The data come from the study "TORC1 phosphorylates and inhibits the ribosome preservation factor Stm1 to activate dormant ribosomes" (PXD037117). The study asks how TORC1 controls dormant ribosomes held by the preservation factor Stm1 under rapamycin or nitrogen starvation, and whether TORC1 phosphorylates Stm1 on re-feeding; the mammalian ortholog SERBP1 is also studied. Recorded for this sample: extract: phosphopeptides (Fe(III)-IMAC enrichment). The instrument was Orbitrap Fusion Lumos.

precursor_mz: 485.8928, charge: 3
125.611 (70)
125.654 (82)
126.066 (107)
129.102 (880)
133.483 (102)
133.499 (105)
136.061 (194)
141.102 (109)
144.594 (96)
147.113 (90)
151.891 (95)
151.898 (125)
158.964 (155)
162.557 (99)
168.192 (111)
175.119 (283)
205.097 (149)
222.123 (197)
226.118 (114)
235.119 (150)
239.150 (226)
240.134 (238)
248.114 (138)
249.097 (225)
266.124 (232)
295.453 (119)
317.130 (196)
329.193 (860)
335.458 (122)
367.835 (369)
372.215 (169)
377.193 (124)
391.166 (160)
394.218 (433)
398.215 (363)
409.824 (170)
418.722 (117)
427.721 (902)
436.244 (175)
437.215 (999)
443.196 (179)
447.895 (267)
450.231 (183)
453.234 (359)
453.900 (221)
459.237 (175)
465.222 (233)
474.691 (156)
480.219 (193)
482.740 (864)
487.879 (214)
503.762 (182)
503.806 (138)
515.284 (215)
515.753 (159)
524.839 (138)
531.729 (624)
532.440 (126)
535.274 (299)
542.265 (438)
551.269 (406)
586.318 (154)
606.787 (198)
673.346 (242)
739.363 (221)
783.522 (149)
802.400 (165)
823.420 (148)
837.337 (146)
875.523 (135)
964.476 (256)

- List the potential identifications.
  KQHPQGFHS(ph)PGR
Confidence: high

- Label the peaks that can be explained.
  {"175.119": "y1", "329.193": "y3", "317.130": "y5++", "837.337": "y7", "531.729": "y9++", "443.196": "y11+++", "394.218": "b3", "823.420": "b7", "398.215": "y4-H3PO4", "535.274": "y5-H3PO4", "739.363": "y7-H3PO4", "474.691": "y8-NH3++", "964.476": "y9-H3PO4", "482.740": "y9-H3PO4++", "551.269": "y10-H3PO4++", "239.150": "b2-H2O", "240.134": "b2-NH3", "377.193": "b3-NH3", "453.234": "precursor-H3PO4+++", "480.219": "precursor-NH3+++"}